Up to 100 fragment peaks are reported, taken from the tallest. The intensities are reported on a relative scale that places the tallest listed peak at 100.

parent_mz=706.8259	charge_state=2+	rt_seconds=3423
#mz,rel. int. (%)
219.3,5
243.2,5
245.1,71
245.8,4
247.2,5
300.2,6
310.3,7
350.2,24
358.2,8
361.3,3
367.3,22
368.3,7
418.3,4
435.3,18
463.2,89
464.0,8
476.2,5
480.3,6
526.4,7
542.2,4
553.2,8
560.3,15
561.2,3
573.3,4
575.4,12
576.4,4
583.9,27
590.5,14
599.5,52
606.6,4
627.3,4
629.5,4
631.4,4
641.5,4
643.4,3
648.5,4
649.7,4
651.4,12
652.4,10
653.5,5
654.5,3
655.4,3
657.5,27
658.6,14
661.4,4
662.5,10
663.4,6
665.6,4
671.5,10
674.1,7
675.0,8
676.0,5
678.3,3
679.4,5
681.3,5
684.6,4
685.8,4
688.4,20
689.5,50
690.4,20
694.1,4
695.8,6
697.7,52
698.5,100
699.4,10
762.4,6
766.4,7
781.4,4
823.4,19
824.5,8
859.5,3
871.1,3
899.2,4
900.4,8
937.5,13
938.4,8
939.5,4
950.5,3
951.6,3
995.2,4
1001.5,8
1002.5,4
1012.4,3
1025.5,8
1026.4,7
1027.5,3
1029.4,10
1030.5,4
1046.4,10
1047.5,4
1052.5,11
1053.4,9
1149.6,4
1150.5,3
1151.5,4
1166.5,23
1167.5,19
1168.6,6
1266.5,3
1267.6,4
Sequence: VFNDNGDGNIGYK - very high
Mass error: +0.3 ppm
Share of listed intensity explained: 41%
Bond coverage: 11 of 12
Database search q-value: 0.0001
Residues the ladder does not order: G8-N9
What each peak is:
m/z 463.2: y_4-NH3
m/z 697.7: precursor-H2O(2+)
m/z 583.9: y_11(2+)
m/z 657.5: y_12(2+)
m/z 350.2: y_3-NH3
m/z 1166.5: y_11
m/z 367.3: y_3
m/z 1167.5: y_11 iso1
m/z 823.4: y_8
m/z 590.5: b_5
m/z 937.5: y_9
m/z 651.4: y_6
m/z 1052.5: y_10
m/z 1029.4: b_10-NH3
m/z 1046.4: b_10
m/z 1053.4: y_10 iso1
m/z 938.4: y_9 iso1
m/z 824.5: y_8 iso1
m/z 310.3: y_2
m/z 368.3: y_3 iso1
m/z 766.4: y_7
m/z 480.3: y_4
m/z 762.4: b_7
m/z 476.2: b_4
m/z 219.3: a_2
m/z 247.2: b_2
m/z 1047.5: b_10 iso1
m/z 1030.5: b_10-NH3 iso1
m/z 573.3: b_5-NH3
m/z 361.3: b_3
m/z 1266.5: b_12

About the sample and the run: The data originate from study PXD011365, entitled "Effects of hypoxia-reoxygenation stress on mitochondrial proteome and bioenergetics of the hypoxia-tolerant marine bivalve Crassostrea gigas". organism=Magallana gigas. Conditions of this sample: material: gill mitochondria; extract: phosphoprotein-enriched mitochondrial proteins. Protein digestion was performed with trypsin. Fragmentation technique: CID. Fragment masses are of low resolution, good to about 0.5 m/z.